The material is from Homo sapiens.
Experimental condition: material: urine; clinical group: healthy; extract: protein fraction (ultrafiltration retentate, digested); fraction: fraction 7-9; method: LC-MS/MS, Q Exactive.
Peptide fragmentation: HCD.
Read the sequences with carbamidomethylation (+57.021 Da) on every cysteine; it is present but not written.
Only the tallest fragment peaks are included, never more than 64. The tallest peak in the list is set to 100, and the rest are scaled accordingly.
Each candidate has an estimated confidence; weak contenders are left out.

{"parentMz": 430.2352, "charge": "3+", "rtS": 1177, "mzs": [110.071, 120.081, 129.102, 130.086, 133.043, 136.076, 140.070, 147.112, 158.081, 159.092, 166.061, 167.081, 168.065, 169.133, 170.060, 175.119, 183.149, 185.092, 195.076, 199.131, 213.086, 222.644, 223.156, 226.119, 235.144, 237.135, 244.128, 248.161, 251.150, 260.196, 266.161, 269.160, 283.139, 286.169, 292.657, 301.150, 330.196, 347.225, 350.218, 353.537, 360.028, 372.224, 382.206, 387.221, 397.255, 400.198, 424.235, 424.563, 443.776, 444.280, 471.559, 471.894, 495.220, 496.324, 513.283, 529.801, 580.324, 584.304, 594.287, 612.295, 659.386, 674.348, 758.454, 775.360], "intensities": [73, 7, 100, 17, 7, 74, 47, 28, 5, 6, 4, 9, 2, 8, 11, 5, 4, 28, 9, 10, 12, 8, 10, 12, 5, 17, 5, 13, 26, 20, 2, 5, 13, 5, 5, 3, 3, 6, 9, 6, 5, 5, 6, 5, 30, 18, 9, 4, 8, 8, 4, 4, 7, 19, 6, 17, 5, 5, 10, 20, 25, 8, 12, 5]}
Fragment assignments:
- immonium H, 110.071
- y1-H2O, 129.102
- y1-NH3, 130.086
- immonium Y, 136.076
- y1, 147.112
- y3++, 199.131
- b2-H2O, 213.086
- int. HL-CO, 223.156
- int. VH, 237.135
- int. DK, 244.128
- int. HL, 251.150
- y2, 260.196
- int. GDK, 301.150
- y5++, 330.196
- int. VHL, 350.218
- y9+++, 353.537
- y10+++, 387.221
- y3, 397.255
- int. YVH, 400.198
- y7++, 443.776
- y7++ isotope, 444.280
- y4, 496.324
- int. YVHL, 513.283
- y9++, 529.801
- y10++, 580.324
- b6-H2O, 612.295
- y5, 659.386
- y6, 758.454
- b7-H2O, 775.360
Potential peptides:
1. ETGDKVYVHLK [99%]
Modified residues: none; Elemental formula: C58H93N15O18; Theoretical neutral mass: 1287.6823 Da; Error: +1.1 ppm; Bond coverage: 9 of 10; Residues whose order the peaks leave open: G3-D4